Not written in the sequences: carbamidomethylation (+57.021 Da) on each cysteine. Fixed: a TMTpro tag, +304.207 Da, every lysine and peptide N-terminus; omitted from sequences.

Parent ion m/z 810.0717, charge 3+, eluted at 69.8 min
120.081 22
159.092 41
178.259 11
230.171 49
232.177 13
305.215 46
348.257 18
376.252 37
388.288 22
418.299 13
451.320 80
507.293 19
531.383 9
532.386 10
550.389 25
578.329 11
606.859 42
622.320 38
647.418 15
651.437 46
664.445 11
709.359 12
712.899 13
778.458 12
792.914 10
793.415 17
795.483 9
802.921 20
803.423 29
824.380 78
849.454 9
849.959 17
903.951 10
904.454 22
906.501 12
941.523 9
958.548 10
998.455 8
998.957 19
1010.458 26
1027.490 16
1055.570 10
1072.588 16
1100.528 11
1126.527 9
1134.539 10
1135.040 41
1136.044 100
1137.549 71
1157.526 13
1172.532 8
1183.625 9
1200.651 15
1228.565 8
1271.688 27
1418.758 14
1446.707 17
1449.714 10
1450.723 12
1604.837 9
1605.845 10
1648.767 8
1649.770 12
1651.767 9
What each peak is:
120.081: imm(F)
159.092: imm(W)
305.215: whole tag
348.257: a1
376.252: b1
451.320: y1
507.293: b2
622.320: b3
647.418: y3-17
664.445: y3
709.359: b4
778.458: y4-17
795.483: y4
802.921: y10^2
803.423: y10^2 isotope
824.380: b5
903.951: y12^2
941.523: y5-17
958.548: y5
1010.458: b6
1055.570: y6-17
1072.588: y6
1157.526: b7
1183.625: y7-17
1200.651: y7
1228.565: b8
1271.688: y8
1418.758: y9
1604.837: y10
1605.845: y10 isotope
Top hit: AMDSDWFAQNYMGRK
Match probability: 99%
Could also be: none
PTMs: only the fixed ones
Elemental formula: C95[13C]14H164N24[15N]4O30S2
Monoisotopic mass: 2427.1961 Da
Error: -1.2 ppm
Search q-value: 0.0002
Protein: Trifunctional enzyme subunit beta, mitochondrial (Hadhb, Q99JY0)
Residues: 393-407
Protein's organism: Mus musculus

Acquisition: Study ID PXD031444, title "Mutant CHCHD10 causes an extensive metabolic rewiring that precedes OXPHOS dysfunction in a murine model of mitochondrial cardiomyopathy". Species: Mus musculus. Sample details: material: heart. Protein cleavage by trypsin. Precursors were fragmented using HCD; instrument: Orbitrap Fusion Lumos.